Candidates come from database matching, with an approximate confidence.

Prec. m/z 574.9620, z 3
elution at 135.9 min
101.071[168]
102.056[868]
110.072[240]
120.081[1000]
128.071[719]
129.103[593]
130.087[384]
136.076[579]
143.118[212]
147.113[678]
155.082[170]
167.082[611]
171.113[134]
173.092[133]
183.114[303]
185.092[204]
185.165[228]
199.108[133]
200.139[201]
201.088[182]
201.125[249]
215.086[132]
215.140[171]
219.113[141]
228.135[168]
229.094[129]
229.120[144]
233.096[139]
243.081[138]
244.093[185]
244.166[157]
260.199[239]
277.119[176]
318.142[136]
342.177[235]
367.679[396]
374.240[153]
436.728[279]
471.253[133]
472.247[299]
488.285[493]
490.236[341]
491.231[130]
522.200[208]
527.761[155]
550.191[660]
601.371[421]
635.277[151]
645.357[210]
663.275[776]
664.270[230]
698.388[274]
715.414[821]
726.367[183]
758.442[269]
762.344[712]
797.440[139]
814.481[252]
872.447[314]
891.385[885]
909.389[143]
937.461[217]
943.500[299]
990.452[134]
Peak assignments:
147.113,y1 +K
260.199,y2 +I
374.240,y3 +N
488.285,y4 +N
601.371,y5 +L
715.414,y6 +N
814.481,y7 +V
909.389,b8
129.103,y1-H2O
130.087,y1-NH3
471.253,y4-NH3
698.388,y6-NH3
550.191,b5-H2O
663.275,b6-H2O
664.270,b6-NH3
762.344,b7-H2O
891.385,b8-H2O
990.452,b9-H2O
102.056,a1
200.139,internal NL-CO
201.125,internal VE-CO
228.135,internal NL
229.094,internal NN
229.120,internal VE
342.177,internal NLN
110.072,H immonium
ID: EN(+0.98)DAHLVEVNLNNIK, firm
Monoisotopic mass: 1721.8584 Da | Explained intensity: 51% | Organism: Homo sapiens | Measured neutral mass: 1721.864 Da | Order not shown by the fragments: E1-E8

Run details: Biological source: Homo sapiens. The protease used was trypsin. The fragments were produced by HCD.